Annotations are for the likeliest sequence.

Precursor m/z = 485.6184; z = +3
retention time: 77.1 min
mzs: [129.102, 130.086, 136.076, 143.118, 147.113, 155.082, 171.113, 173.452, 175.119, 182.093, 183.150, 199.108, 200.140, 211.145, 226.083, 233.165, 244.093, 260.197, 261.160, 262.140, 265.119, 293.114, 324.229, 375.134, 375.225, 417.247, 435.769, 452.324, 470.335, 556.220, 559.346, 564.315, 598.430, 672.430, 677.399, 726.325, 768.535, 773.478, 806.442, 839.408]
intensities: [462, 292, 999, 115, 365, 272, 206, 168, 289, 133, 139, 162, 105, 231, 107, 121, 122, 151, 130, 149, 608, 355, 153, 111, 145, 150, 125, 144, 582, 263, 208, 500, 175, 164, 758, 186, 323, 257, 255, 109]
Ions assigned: 147.113 is y1+ | 260.197 is y2+ | 470.335 is y4+ | 598.430 is y5+ | 768.535 is y7+ | 129.102 is y1-H2O+ | 130.086 is y1-NH3+ | 452.324 is y4-H2O+ | 182.093 is b2-H2O+ | 556.220 is b5-H2O+ | 726.325 is b7-H2O+ | 839.408 is b8-H2O+ | 324.229 is internal PLI | 375.134 is internal MEN
First choice: QAMENLGIKPLIK [high, 90%]
PTMs: none
Elemental formula: C65H115N17O18S
Theoretical neutral mass: 1453.8327 Da
Error: +0.5 ppm
Backbone bonds with an ion: 5 of 12
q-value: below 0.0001
Protein: Peptidase T (pepT, P58794)
Position in protein: 343-355
Neutral mass: 1453.833 Da
Order not shown by the fragments: Q1-L6, G7-I8, P10-L11
Probable co-eluting peptide: YEIFIER (2+), giving 175.119 is y1+ | 293.114 is b2+ | 417.247 is y3+ | 564.315 is y4+ | 677.399 is y5+ | 806.442 is y6+

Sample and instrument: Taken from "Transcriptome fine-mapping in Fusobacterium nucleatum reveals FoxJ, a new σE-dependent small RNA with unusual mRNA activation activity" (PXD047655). Biological source: Fusobacterium nucleatum subsp. nucleatum ATCC 23726. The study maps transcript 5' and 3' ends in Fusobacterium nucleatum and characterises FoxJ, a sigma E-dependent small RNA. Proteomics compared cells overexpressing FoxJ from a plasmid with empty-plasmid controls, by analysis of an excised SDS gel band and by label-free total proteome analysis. The digesting enzyme was trypsin. Fragmentation: HCD; instrument: Orbitrap Fusion.